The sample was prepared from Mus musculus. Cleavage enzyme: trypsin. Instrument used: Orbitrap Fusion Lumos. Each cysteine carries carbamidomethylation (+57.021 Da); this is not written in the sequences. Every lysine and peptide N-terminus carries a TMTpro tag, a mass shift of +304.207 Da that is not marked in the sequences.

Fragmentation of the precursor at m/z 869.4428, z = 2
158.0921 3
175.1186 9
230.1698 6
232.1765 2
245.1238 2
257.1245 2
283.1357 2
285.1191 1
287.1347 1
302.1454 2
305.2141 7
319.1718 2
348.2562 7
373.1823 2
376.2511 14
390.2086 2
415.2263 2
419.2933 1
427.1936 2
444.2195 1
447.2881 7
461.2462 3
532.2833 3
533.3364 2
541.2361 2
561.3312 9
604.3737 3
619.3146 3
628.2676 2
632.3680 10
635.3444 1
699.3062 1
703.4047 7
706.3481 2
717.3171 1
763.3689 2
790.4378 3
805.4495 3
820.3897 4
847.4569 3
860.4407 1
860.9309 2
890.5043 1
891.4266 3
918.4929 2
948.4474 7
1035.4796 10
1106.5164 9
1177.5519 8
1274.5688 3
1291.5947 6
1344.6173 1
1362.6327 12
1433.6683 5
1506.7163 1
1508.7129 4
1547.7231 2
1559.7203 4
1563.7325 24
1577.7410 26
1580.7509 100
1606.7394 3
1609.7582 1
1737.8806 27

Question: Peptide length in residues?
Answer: Length: 18 residues.

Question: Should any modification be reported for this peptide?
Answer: No reportable modification.

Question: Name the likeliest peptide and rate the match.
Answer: AANAASGAGGSSAAAGSR 99%

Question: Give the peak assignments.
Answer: y1 175.12 | y3 319.17 | y4 390.21 | y5 461.25 | y6 532.28 | y7 619.31 | y8 706.35 | y9 763.37 | y10 820.39 | y11 891.43 | y12 948.45 | y13 1035.48 | y14 1106.52 | y15 1177.55 | y16 1291.59 | y17 1362.63 | b1 376.25 | b2 447.29 | b3 561.33 | b4 632.37 | b5 703.40 | b6 790.44 | b7 847.46 | b8 918.49 | y1-NH3 158.09 | y2-NH3 245.12 | y3-NH3 302.15 | y4-NH3 373.18 | y5-NH3 444.22 | y16-NH3 1274.57 | y17-H2O 1344.62 | a1 348.26 | a2 419.29 | a3 533.34 | a4 604.37 | a8 890.50 | parent-H2O²⁺ 860.44 | parent-NH3²⁺ 860.93 | parent 1737.88 | int(ANA) 257.12 | int(AASG) 287.13 | whole tag 305.21

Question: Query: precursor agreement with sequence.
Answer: The expected m/z is 869.4436, making the error -0.9 ppm.

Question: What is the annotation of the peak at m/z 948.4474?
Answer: The ion y12 accounts for m/z 948.4474: the last 12 residues (GAGGSSAAAGSR), charge 1+.

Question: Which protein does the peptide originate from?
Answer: Protein CDV3 (Cdv3, Q4VAA2), residues 28 to 45.